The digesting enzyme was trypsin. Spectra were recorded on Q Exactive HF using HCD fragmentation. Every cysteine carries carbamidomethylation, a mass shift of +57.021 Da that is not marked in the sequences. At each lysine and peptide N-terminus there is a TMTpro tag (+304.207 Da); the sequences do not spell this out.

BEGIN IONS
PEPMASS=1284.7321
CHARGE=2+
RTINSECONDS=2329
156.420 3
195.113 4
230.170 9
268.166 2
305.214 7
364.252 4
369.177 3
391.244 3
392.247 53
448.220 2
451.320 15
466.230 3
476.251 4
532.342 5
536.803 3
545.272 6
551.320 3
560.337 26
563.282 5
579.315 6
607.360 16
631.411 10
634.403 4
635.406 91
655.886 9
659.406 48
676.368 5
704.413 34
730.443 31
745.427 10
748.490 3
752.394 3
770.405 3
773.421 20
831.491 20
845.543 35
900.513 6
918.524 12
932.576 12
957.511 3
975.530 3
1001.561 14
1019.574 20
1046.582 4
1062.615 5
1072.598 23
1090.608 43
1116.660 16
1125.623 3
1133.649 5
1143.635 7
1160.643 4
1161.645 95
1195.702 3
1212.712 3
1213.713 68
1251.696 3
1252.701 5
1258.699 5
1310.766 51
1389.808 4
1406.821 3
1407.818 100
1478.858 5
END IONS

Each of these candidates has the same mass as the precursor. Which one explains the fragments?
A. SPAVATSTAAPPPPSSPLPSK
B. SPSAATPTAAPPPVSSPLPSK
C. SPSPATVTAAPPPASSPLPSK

Choice A, SPAVATSTAAPPPPSSPLPSK. Number of matched b and y ions: 22 for A, 6 for B and 6 for C.

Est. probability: 99%
Ions assigned: 1407.818 y(11) | 1161.645 b(10) | 635.406 y(3) | 1213.713 y(9) | 392.247 b(1) | 1310.766 y(10) | 659.406 b(4) | 1090.608 b(9) | 845.543 y(5) | 704.413 y(11)++ | 730.443 b(5) | 560.337 b(3) | 1072.598 b(9)-H2O | 831.491 b(6) | 1019.574 b(8) | 1116.660 y(8) | 451.320 y(1) | 1001.561 b(8)-H2O | 932.576 y(6) | 918.524 b(7) | 631.411 a(4) | 655.886 y(10)++ | 305.214 cleaved tag | 1143.635 b(10)-H2O | 900.513 b(7)-H2O | 579.315 int(PPSSPL) | 563.282 int(PPPPSS) | 532.342 a(3) | 1133.649 a(10) | 1478.858 y(12) | 1062.615 a(9) | 1258.699 b(11) | 364.252 a(1) | 1389.808 y(11)-H2O | 195.113 int(PP) | 476.251 int(PPPPS) | 1195.702 y(9)-H2O | 748.490 y(4) | 466.230 int(PPPSS) | 369.177 int(PPSS) | 268.166 int(PAV)